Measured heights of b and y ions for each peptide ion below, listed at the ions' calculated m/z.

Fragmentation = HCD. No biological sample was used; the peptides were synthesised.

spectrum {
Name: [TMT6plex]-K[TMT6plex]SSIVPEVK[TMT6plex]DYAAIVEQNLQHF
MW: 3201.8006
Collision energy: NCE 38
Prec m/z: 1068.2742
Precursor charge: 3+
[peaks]
(303.145 100) [y2]
(381.250 6) [b3++]
(431.204 6) [y3]
(437.792 13) [b4++]
(487.326 22) [b5++]
(544.288 5) [y4]
(587.428 18) [b1]
(600.374 6) [b7++]
(658.331 7) [y5]
(674.460 4) [b2]
(761.492 13) [b3]
(828.537 13) [b9++]
(874.576 32) [b4]
(886.050 68) [b10++]
(967.582 18) [b11++]
(973.645 49) [b5]
(1003.100 43) [b12++]
(1038.619 66) [b13++]
(1095.161 44) [b14++]
(1144.695 20) [b15++]
(1199.740 10) [b7]
(1209.217 24) [b16++]
(1273.246 10) [b17++]
(1298.808 6) [b8]
(1330.267 18) [b18++]
(1450.839 4) [b20++]
}

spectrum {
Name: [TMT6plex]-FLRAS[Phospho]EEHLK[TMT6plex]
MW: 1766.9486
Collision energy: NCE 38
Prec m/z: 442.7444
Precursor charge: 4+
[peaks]
(245.184 1) [y2++]
(313.713 9) [y3++]
(323.716 11) [b3++]
(376.276 100) [y1]
(377.239 7) [b1]
(378.234 4) [y4++]
(427.206 1) [b8+++]
(489.360 57) [y2]
(507.255 1) [b6++]
(571.776 8) [b7++]
(626.419 2) [y3]
(640.305 1) [b8++]
}

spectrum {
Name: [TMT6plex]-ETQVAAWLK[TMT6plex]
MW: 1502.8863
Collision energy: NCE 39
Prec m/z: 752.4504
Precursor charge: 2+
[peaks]
(359.213 61) [b1]
(376.276 66) [y1]
(460.260 42) [b2]
(489.360 38) [y2]
(588.319 100) [b3]
(675.439 26) [y3]
(687.387 60) [b4]
(746.476 19) [y4]
(758.425 68) [b5]
(817.513 18) [y5]
(829.462 49) [b6]
(916.582 6) [y6]
(1015.541 8) [b7]
(1044.640 2) [y7]
(1128.625 4) [b8]
(1145.688 3) [y8]
}

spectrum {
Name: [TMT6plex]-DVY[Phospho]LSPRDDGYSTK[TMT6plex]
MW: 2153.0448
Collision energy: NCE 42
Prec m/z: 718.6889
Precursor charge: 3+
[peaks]
(345.197 100) [b1]
(376.276 61) [y1]
(444.266 56) [b2]
(477.323 33) [y2]
(564.355 55) [y3]
(570.786 15) [b7++]
(628.300 17) [b8++]
(634.328 30) [y9++]
(677.844 9) [y10++]
(685.813 25) [b9++]
(687.295 54) [b3]
(714.324 3) [b10++]
(727.419 11) [y4]
(734.386 4) [y11++]
(784.440 52) [y5]
(795.856 4) [b11++]
(800.379 24) [b4]
(855.901 2) [y12++]
(887.411 19) [b5]
(899.467 15) [y6]
(905.435 12) [y13++]
(1014.494 14) [y7]
}

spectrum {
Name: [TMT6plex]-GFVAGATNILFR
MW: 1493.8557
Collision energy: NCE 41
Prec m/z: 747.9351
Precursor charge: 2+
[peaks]
(175.119 96) [y1]
(287.192 64) [b1]
(322.187 19) [y2]
(417.745 2) [y7++]
(434.260 91) [b2]
(435.271 25) [y3]
(533.328 63) [b3]
(548.355 11) [y4]
(604.366 50) [b4]
(661.387 62) [b5]
(662.398 19) [y5]
(732.424 61) [b6]
(763.446 7) [y6]
(833.472 39) [b7]
(834.483 16) [y7]
(891.505 31) [y8]
(947.515 100) [b8]
(962.542 46) [y9]
(1060.599 20) [b9]
(1061.610 33) [y10]
(1173.683 6) [b10]
(1208.679 13) [y11]
}

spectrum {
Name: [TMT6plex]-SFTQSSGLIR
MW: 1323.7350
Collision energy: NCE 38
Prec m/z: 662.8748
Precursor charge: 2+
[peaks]
(175.119 100) [y1]
(288.203 8) [y2]
(317.202 30) [b1]
(401.287 4) [y3]
(458.309 7) [y4]
(464.271 16) [b2]
(545.341 8) [y5]
(565.318 17) [b3]
(632.373 13) [y6]
(693.377 20) [b4]
(760.431 10) [y7]
(780.409 11) [b5]
(861.479 15) [y8]
(867.441 11) [b6]
(924.462 46) [b7]
(1008.547 16) [y9]
(1037.547 22) [b8]
(1150.631 11) [b9]
}